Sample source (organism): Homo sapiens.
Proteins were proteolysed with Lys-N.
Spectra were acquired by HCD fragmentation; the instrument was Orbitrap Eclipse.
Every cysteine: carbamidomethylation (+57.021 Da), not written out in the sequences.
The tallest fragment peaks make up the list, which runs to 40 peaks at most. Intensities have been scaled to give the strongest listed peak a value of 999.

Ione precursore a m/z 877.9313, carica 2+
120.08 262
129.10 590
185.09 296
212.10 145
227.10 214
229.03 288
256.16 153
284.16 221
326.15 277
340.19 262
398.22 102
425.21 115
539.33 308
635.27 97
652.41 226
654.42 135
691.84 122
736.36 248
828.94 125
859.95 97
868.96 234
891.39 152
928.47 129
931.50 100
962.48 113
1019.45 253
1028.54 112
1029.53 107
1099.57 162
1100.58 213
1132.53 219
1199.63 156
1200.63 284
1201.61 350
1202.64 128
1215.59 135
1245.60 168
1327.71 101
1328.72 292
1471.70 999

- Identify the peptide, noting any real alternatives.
  [Acetyl]-AAVPELLQQQEEDRS
How sure: 99%

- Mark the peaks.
  185.09 (b2), 256.16 (a3), 284.16 (b3), 340.19 (internal PEL), 635.27 (y5), 736.36 (y12++), 891.39 (y7), 1019.45 (y8), 1132.53 (y9), 1245.60 (y10), 1471.70 (y12)

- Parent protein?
  Sorting nexin-5 (SNX5, Q9Y5X3), residues 2 to 16.